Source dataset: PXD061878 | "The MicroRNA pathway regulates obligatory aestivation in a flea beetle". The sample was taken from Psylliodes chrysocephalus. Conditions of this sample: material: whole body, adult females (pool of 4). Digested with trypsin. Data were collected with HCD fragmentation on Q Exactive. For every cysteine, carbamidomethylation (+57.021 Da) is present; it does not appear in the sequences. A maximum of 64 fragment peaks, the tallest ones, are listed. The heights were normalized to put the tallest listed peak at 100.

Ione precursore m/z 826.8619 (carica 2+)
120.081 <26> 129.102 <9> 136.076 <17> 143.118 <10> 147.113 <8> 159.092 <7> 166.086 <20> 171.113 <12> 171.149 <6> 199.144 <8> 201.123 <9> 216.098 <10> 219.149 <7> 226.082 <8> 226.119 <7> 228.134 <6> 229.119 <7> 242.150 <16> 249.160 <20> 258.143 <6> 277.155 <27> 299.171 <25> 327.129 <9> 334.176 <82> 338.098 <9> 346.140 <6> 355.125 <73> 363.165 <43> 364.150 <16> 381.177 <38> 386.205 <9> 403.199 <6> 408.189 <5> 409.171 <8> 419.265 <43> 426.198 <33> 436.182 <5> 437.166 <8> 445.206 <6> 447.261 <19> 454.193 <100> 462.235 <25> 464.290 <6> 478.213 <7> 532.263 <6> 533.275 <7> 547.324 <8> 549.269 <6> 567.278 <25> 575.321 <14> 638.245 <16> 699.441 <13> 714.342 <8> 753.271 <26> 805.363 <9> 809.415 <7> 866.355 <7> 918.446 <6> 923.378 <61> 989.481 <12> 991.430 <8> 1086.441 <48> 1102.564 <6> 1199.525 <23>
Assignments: 147.11 = y1; 478.21 = y4; 638.25 = y5; 753.27 = y6; 866.36 = y7; 923.38 = y8; 1086.44 = y9; 1199.53 = y10; 226.08 = b2; 355.13 = b3; 454.19 = b4; 567.28 = b5; 129.10 = y1-H2O; 258.14 = y2-H2O; 338.10 = b3-NH3; 436.18 = b4-H2O; 437.17 = b4-NH3; 549.27 = b5-H2O; 327.13 = a3; 426.20 = a4; 143.12 = internal GI-CO; 171.11 = internal GI; 201.12 = internal EV-CO; 229.12 = internal EV; 249.16 = internal LY-CO; 277.16 = internal LY; 334.18 = internal LYG; 447.26 = internal LYGI; 136.08 = Y immonium
Candidates, best first:
1) (pyro)-QNEVLYGIDCSDEK | very strong, 99%
Mods: cyclisation to pyroglutamate on the N-terminus; Elemental formula: C69H105N17O28S; Precursor mass error: +3.4 ppm; Bonds covered: 10 of 13; Source protein: Sidoreflexin (PSYICH_LOCUS7714, A0A9P0CYQ5); Measured neutral mass: 1651.709 Da; Order not shown by the fragments: Q1-N2, S11-E13